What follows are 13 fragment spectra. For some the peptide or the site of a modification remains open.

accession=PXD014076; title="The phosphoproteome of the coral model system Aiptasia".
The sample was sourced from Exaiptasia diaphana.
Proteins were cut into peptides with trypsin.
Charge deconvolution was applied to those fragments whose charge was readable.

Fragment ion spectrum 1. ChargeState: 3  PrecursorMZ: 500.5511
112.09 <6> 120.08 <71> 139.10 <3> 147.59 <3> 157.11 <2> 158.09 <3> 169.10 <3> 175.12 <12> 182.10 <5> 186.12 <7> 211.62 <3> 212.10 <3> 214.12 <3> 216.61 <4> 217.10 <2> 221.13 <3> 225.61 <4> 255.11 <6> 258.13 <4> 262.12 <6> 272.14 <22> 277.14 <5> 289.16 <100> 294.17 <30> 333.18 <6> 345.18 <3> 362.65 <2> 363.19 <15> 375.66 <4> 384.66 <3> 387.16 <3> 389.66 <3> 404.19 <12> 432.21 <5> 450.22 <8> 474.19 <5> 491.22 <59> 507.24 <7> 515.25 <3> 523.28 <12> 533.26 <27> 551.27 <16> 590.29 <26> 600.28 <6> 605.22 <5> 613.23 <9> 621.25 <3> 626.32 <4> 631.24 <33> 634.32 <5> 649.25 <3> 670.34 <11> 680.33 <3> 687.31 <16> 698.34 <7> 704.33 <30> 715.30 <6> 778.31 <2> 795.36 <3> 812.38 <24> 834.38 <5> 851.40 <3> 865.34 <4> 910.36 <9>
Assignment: RHS[Phospho]STFNVSDNR 0.95
Modified residues: phosphorylation on S3
Peak identities: 112.09 is imm(R-NH3); 120.08 is imm(F); 147.59 is b2++; 157.11 is y1-H2O; 158.09 is y1-NH3; 175.12 is y1; 182.10 is b3-H3PO4++; 186.12 is int(NV-CO); 214.12 is int(NV); 225.61 is b4-H3PO4++; 262.12 is int(FN); 272.14 is y2-NH3; 277.14 is b2-NH3; 289.16 is y2; 294.17 is b2; 363.19 is b3-H3PO4; 387.16 is y3-NH3; 389.66 is b6-H2O++; 404.19 is y3; 450.22 is b4-H3PO4; 474.19 is y4-NH3; 491.22 is y4; 551.27 is b5-H3PO4; 590.29 is y5; 621.25 is a5; 631.24 is b5-H2O; 649.25 is b5; 687.31 is y6-NH3; 698.34 is b6-H3PO4; 704.33 is y6; 778.31 is b6-H2O; 812.38 is b7-H3PO4; 834.38 is y7-NH3; 851.40 is y7; 910.36 is b7

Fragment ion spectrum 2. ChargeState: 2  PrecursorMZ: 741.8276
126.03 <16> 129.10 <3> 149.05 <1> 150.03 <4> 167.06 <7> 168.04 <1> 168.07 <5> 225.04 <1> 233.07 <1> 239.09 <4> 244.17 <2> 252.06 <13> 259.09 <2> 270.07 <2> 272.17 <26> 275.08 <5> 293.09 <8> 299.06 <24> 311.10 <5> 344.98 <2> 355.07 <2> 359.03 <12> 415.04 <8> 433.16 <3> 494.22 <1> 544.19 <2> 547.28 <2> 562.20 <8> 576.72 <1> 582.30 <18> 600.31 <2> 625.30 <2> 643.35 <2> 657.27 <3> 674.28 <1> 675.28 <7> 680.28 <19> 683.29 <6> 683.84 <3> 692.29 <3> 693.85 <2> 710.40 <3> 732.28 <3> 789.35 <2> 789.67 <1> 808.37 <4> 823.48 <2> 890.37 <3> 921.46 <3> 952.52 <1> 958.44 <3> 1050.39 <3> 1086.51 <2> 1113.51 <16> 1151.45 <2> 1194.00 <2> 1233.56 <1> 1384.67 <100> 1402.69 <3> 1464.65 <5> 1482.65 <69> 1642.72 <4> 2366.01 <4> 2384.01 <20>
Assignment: SSEEELKPSGS[Phospho]PR 0.85 / SSEEELKPS[Phospho]GSPR 0.05
The site of the modification is ambiguous.
Modified residues: phosphorylation on S11
Peak identities (top candidate): 272.17 is y2; 433.16 is b4; 544.19 is b5-H2O; 562.20 is b5; 582.30 is y6-H3PO4; 657.27 is b6-H2O; 675.28 is b6; 680.28 is y6; 710.40 is y7-H3PO4; 808.37 is y7; 823.48 is y8-H3PO4; 921.46 is y8; 952.52 is y9-H3PO4; 1113.51 is b11-H3PO4; 1482.65 is prec

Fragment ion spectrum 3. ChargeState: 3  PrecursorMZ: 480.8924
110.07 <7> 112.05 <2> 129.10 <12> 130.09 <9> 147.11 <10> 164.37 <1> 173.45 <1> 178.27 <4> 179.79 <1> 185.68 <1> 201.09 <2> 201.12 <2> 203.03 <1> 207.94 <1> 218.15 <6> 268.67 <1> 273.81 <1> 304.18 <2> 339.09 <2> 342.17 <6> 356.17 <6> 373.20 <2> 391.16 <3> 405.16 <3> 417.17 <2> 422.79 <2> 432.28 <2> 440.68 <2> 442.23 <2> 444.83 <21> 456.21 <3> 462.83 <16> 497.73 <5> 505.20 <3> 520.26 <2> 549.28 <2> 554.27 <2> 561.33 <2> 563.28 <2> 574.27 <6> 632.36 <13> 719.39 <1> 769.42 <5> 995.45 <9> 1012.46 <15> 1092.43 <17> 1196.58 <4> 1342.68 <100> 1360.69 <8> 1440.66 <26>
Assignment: RFS[Phospho]GSGHAETLAK 0.75 / RFSGS[Phospho]GHAETLAK 0.25
The site of the modification is ambiguous.
Peak identities (top candidate): 110.07 is imm(H); 129.10 is y1-H2O; 130.09 is y1-NH3; 147.11 is y1; 201.12 is y2-NH3; 218.15 is y2; 304.18 is b2; 356.17 is b7-H3PO4++; 373.20 is b3-H3PO4; 405.16 is b7++; 432.28 is y4; 440.68 is b8++; 456.21 is b9-H3PO4++; 505.20 is b9++; 520.26 is y11-H3PO4++; 561.33 is y5; 563.28 is b11-H3PO4++; 574.27 is b6-H3PO4; 632.36 is y6; 769.42 is y7; 1012.46 is b10-H3PO4; 1092.43 is b10-H2O; 1196.58 is b12-H3PO4; 1440.66 is prec

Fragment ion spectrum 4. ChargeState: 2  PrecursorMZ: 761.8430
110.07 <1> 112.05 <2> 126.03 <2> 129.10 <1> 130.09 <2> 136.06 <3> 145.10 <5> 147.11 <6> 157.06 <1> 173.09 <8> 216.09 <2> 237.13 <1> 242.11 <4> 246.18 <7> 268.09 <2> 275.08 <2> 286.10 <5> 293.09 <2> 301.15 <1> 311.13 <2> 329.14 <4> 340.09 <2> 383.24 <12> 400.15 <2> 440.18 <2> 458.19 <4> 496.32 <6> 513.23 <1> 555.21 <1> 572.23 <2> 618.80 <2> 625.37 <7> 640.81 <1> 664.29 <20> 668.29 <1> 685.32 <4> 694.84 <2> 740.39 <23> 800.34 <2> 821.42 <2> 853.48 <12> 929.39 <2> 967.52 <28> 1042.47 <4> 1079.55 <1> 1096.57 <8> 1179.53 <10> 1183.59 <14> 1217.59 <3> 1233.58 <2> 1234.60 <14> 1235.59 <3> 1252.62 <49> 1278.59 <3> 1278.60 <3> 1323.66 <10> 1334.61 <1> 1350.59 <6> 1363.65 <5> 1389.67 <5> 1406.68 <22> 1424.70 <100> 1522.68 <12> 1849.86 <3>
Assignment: TAS[Phospho]SENLDEIHVK 0.99
Modified residues: phosphorylation on S3
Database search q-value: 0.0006
Peak identities: 110.07 is imm(H); 129.10 is y1-H2O; 130.09 is y1-NH3; 145.10 is a2; 147.11 is y1; 173.09 is b2; 237.13 is int(HV); 242.11 is b3-H3PO4; 246.18 is y2; 329.14 is b4-H3PO4; 340.09 is b3; 383.24 is y3; 458.19 is b5-H3PO4; 496.32 is y4; 572.23 is b6-H3PO4; 625.37 is y5; 685.32 is b7-H3PO4; 740.39 is y6; 800.34 is b8-H3PO4; 853.48 is y7; 929.39 is b9-H3PO4; 967.52 is y8; 1042.47 is b10-H3PO4; 1096.57 is y9; 1179.53 is b11-H3PO4; 1183.59 is y10; 1252.62 is y11-H3PO4; 1278.59 is b12-H3PO4; 1323.66 is y12-H3PO4; 1350.59 is y11; 1522.68 is prec

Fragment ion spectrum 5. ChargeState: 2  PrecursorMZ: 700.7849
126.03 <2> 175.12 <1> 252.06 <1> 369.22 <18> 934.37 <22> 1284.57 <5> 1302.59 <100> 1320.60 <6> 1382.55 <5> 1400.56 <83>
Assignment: SSC[Carbamidomethyl]TESRGS[Phospho]PPR 0.45 / SSC[Carbamidomethyl]TES[Phospho]RGSPPR 0.05
The site of the modification is ambiguous.
Peak identities (top candidate): 175.12 is y1; 369.22 is y3; 934.37 is b9-H3PO4; 1400.56 is prec

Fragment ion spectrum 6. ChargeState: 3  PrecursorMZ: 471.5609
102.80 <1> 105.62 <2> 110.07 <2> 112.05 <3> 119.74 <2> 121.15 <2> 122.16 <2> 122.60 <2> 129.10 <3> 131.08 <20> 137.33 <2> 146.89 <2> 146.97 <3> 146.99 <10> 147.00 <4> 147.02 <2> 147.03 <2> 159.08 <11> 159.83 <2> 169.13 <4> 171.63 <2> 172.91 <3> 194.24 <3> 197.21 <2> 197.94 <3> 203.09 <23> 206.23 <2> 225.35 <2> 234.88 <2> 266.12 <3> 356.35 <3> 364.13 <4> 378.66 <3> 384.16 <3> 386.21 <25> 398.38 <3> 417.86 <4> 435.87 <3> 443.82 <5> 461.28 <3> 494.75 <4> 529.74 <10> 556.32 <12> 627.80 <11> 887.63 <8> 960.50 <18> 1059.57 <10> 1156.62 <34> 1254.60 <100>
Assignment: SAPVS[Phospho]PTHGLPNR 0.85
Modified residues: phosphorylation on S5
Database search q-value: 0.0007
Peak identities: 110.07 is imm(H); 131.08 is a2; 159.08 is b2; 364.13 is int(PVS[Phospho]); 386.21 is y3; 529.74 is y9++; 556.32 is y5; 627.80 is y11++; 960.50 is y9-H3PO4; 1059.57 is y10-H3PO4; 1156.62 is y11-H3PO4; 1254.60 is y11

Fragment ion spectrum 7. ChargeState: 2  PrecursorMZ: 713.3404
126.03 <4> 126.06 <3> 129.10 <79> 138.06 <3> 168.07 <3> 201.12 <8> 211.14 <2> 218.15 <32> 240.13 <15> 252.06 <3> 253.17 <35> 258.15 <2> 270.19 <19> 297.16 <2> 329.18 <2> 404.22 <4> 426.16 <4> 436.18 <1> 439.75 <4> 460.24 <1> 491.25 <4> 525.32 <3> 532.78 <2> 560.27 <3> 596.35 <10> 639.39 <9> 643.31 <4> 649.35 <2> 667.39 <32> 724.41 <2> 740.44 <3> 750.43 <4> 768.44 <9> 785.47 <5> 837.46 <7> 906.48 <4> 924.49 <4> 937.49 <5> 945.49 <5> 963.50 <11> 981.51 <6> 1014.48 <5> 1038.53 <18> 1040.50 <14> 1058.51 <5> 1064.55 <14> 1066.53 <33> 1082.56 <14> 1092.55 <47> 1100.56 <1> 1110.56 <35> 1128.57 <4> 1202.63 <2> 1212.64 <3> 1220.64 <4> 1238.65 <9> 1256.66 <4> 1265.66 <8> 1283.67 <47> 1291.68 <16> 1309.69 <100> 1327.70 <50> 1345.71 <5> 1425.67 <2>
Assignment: LRPSAAATS[Phospho]SGEKA 0.95
Modified residues: phosphorylation on S9
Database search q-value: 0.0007
Peak identities: 201.12 is y2-NH3; 218.15 is y2; 253.17 is b2-NH3; 270.19 is b2; 329.18 is y3-H2O; 404.22 is y4; 491.25 is y5; 525.32 is b5; 560.27 is y6-H3PO4; 596.35 is b6; 639.39 is a7; 667.39 is b7; 740.44 is a8; 750.43 is b8-H2O; 768.44 is b8; 837.46 is b9-H3PO4; 924.49 is b10-H3PO4; 981.51 is b11-H3PO4; 1058.51 is y12-H3PO4; 1110.56 is b12-H3PO4; 1238.65 is b13-H3PO4; 1425.67 is prec

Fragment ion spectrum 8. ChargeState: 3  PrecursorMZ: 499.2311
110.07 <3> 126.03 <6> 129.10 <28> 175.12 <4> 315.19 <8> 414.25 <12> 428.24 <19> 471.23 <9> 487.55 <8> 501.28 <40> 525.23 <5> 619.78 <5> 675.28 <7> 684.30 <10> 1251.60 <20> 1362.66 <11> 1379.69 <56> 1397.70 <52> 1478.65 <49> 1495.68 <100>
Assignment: KEESS[Phospho]PEKSAAPR 0.75 / KEES[Phospho]SPEKSAAPR 0.25
The site of the modification is ambiguous.
Peak identities (top candidate): 175.12 is y1; 315.19 is y6++; 414.25 is y4; 428.24 is y8++; 501.28 is y5; 684.30 is y12++; 1495.68 is prec

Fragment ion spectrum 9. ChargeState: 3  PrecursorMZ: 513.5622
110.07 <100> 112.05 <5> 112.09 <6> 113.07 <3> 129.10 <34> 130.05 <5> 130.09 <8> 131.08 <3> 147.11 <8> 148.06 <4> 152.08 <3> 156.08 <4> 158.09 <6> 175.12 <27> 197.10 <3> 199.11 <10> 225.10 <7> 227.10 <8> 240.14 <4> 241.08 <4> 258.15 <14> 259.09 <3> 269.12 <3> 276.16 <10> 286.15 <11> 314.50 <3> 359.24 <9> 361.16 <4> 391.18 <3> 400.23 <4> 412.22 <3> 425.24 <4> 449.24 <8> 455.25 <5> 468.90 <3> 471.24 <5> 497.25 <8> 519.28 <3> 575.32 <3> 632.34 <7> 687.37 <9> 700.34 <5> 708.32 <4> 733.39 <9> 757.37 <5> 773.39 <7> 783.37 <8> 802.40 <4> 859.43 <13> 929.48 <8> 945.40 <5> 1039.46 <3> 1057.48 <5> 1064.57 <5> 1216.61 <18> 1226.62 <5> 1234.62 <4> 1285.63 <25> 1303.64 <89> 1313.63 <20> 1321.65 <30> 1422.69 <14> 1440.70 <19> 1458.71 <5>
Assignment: HSSNRGS[Phospho]TGSEIAR 0.85 / HSS[Phospho]NRGSTGSEIAR 0.10
The site of the modification is ambiguous.
Modified residues: phosphorylation on S7
Peak identities (top candidate): 110.07 is imm(H); 112.09 is imm(R-NH3); 158.09 is y1-NH3; 175.12 is y1; 197.10 is a2; 225.10 is b2; 359.24 is y3; 575.32 is y5; 632.34 is y6; 708.32 is b7-H3PO4; 733.39 is y7; 802.40 is y8-H3PO4; 859.43 is y9-H3PO4; 1216.61 is y12-H3PO4; 1303.64 is y13-H3PO4

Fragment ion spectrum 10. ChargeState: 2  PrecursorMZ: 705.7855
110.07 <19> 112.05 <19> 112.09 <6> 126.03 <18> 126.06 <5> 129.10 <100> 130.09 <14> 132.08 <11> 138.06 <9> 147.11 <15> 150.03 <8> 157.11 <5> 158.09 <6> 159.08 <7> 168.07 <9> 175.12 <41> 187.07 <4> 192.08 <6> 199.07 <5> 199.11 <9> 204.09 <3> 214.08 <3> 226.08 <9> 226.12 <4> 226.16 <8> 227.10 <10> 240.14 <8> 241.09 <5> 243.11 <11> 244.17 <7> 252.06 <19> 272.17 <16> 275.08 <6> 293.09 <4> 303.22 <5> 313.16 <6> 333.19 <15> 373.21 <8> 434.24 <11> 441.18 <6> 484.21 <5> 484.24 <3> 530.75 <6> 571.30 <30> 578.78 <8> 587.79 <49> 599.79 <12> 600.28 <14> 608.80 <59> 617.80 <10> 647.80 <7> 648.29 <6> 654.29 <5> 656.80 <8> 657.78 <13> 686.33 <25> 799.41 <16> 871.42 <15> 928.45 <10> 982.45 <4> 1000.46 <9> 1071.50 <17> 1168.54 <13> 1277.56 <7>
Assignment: SGS[Phospho]GNELDHTGTR 0.70 / S[Phospho]GSGNELDHTGTR 0.30
The site of the modification is ambiguous.
Peak identities (top candidate): 110.07 is imm(H); 112.09 is imm(R-NH3); 157.11 is y1-H2O; 158.09 is y1-NH3; 175.12 is y1; 214.08 is b3-H3PO4; 333.19 is y3; 434.24 is y4; 571.30 is y5; 656.80 is prec-H3PO4++; 686.33 is y6; 799.41 is y7; 928.45 is y8; 1168.54 is y11-H3PO4

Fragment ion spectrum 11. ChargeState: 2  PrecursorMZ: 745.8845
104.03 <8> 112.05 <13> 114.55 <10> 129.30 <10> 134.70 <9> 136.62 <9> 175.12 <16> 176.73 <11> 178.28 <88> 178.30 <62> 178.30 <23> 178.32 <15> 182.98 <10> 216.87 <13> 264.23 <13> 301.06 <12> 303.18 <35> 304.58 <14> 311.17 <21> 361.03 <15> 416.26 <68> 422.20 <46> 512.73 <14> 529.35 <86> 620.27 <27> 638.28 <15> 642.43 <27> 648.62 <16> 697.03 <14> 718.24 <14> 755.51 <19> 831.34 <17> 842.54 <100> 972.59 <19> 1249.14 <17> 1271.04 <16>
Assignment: [Gln->pyro-Glu]-QIS[Phospho]QESLLLIQR 0.99
Modified residues: cyclisation to pyroglutamate on the N-terminus and phosphorylation on S3
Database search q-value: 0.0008
Peak identities: 175.12 is y1; 303.18 is y2; 416.26 is y3; 422.20 is b4-H3PO4; 529.35 is y4; 638.28 is b6-H3PO4; 642.43 is y5; 718.24 is b6-H2O; 755.51 is y6; 842.54 is y7

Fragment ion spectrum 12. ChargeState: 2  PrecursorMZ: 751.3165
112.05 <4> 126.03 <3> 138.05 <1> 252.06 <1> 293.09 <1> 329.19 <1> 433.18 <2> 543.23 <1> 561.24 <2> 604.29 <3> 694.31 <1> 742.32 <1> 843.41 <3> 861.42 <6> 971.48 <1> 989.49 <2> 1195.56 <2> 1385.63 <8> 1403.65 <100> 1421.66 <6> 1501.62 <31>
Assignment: [Gln->pyro-Glu]-QPSHQGS[Phospho]ISGMGPR 0.65 / [Gln->pyro-Glu]-QPS[Phospho]HQGSISGMGPR 0.25
The site of the modification is ambiguous.
Peak identities (top candidate): 329.19 is y3; 433.18 is b4; 543.23 is b5-H2O; 561.24 is b5; 604.29 is y6; 742.32 is prec-H2O++; 843.41 is y9-H3PO4; 971.48 is y10-H3PO4; 1195.56 is y12-H3PO4; 1501.62 is prec

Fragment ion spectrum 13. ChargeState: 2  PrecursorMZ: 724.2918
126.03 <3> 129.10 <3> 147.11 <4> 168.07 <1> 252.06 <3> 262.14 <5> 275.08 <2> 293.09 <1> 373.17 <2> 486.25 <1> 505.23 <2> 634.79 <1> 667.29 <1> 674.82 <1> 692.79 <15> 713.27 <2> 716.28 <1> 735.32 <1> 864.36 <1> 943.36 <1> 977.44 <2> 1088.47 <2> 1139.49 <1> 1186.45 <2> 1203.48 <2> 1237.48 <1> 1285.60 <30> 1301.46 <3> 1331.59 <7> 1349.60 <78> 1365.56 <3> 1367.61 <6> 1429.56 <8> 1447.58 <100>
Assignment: RM[Oxidation]S[Phospho]LETENEDK 0.90
Modified residues: oxidation on M2 and phosphorylation on S3
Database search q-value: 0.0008
Peak identities: 129.10 is y1-H2O; 147.11 is y1; 262.14 is y2; 373.17 is b3-H3PO4; 486.25 is b4-H3PO4; 505.23 is y4; 713.27 is b5; 735.32 is y6; 864.36 is y7; 943.36 is b7; 977.44 is y8; 1088.47 is b9-H3PO4; 1186.45 is b9; 1203.48 is b10-H3PO4; 1237.48 is b10-CH4SO; 1301.46 is b10; 1447.58 is prec